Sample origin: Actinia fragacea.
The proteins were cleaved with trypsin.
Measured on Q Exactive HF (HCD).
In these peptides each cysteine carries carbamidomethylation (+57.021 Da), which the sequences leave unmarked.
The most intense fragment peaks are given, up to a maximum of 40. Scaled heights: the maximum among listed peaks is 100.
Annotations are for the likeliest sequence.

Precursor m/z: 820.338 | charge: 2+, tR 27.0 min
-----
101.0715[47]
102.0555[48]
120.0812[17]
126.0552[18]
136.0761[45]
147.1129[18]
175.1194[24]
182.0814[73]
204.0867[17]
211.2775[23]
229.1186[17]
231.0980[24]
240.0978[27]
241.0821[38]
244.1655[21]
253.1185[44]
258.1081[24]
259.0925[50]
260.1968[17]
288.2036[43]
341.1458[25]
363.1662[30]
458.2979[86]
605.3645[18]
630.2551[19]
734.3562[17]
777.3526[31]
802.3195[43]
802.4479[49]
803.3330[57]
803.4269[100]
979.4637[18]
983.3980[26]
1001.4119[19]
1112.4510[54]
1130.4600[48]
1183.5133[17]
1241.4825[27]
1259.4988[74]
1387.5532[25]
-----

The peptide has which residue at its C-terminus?
Tyrosine, symbol Y.

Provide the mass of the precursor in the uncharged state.
Applying (m/z − 1.00728) × 2 yields 1638.661 Da.

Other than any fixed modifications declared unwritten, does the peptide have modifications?
Modifications to report: none.

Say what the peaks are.
182.0814 y1 | 253.1185 y2 | 259.0925 b2 | 1001.4119 b8 | 1130.4600 b9 | 1259.4988 b10 | 630.2551 b10 2+ | 1387.5532 b11 | 363.1662 y3-H2O | 241.0821 b2-H2O | 983.3980 b8-H2O | 1112.4510 b9-H2O | 1241.4825 b10-H2O | 102.0555 a1 | 231.0980 a2 | 229.1186 internal LD | 240.0978 internal EQ-H2O | 258.1081 internal EQ | 101.0715 immonium Q | 136.0761 immonium Y

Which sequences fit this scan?
EELDNRDEEEQAY, 99%